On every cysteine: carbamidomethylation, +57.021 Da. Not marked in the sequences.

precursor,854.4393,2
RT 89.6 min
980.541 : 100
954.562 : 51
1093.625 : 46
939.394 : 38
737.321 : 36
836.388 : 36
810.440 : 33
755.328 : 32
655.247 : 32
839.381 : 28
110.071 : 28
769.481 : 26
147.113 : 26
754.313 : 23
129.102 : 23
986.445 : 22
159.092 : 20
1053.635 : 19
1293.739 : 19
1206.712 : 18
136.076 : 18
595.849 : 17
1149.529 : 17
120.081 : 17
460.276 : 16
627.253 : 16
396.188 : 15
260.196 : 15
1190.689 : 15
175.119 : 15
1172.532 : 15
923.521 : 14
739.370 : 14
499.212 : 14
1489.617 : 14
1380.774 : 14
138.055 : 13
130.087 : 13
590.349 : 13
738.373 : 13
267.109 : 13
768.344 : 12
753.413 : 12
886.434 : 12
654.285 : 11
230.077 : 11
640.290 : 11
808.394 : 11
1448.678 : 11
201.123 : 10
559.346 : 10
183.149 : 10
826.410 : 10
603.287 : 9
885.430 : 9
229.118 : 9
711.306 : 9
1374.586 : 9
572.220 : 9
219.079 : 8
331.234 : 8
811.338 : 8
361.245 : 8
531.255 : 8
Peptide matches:
1. SDWEHVGQPIVEALK, secure
Modified residues: none | Error: +0.7 ppm | Backbone bonds with an ion: 11 of 14 | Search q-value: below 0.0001 | Protein: Gem (Nuclear organelle) associated protein 4 (Gemin4, Q6P6L6) | Organism: Mus musculus | Observed mass: 1706.864 Da | Residues the ladder does not order: S1-D2, W3-E4, P9-I10
Fragment matches:
y1 147.113
y2 260.196
y3 331.234
y4 460.276
y5 559.346
y7 769.481
y9 954.562
y10 1053.635
y11 1190.689
y11^2 595.849
y13^2 753.413
b5 655.247
b6 754.313
b7 811.338
b8 939.394
b10 1149.529
b13 1448.678
y1-H2O 129.102
y1-NH3 130.087
a5 627.253
immonium H 110.071
immonium W 159.092
Probable co-eluting peptide: AM[+15.9949]DSDWFAQNYMGR, charge 2, m/z 854.35; its peaks: y1 175.119, b2 219.079, y5 640.290, y6 768.344, y7 839.381, y8 986.445, y9 1172.532, y11 1374.586, y12 1489.617

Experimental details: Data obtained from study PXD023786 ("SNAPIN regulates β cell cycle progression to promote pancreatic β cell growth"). The sample was prepared from Mus musculus. Sample details: strain: Min6; material: pancreatic beta cell line cells; treatment: anti-Flag pull-down; extract: Flag immunoprecipitation eluate. The proteins were cleaved with trypsin. Mass spectrometer Orbitrap Fusion Lumos, fragmentation HCD.